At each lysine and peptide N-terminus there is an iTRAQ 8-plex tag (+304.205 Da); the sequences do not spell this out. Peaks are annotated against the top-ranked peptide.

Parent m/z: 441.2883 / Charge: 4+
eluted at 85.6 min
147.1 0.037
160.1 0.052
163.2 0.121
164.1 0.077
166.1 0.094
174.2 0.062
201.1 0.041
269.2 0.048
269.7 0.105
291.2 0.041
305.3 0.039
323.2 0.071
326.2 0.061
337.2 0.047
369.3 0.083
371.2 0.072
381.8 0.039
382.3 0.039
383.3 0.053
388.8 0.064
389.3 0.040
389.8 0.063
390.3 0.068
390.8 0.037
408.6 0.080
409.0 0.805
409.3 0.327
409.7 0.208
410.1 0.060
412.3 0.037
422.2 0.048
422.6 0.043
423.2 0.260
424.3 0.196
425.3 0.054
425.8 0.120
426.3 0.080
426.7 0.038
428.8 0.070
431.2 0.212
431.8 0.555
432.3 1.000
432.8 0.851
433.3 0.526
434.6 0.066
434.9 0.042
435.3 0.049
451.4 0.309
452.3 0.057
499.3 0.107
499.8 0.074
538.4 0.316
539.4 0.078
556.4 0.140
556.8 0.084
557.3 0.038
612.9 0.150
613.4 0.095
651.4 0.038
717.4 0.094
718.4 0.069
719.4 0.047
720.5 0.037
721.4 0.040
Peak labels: 269.7 is y2++, 369.3 is b1++, 383.3 is y4++, 425.8 is b2++, 451.4 is y1, 452.3 is y1 13C, 499.3 is b3++, 538.4 is y2, 539.4 is y2 13C, 556.4 is b4++, 612.9 is b5++, 651.4 is y3
Call: KLFNLSK, probability 0.90
Chemical formula: C61[13C]21H140N19[15N]3O19; Error: -2.3 ppm; Share of listed intensity explained: 17%; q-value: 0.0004; Observed mass: 1761.124 Da; Order not fixed by the main ion series: none

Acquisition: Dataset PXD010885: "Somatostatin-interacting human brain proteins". The sample originates from Homo sapiens. Sample conditions: material: brain frontal lobe extract; clinical group: non-dementia postmortem; extract: streptavidin affinity capture eluate with biotinylated somatostatin peptide baits; mixed baits: SST28, SST14, SST14Δ7–10 control. Cleaved with trypsin. These are CID spectra acquired on Orbitrap Fusion ETD. MS2 resolution: low (0.5 m/z tolerance).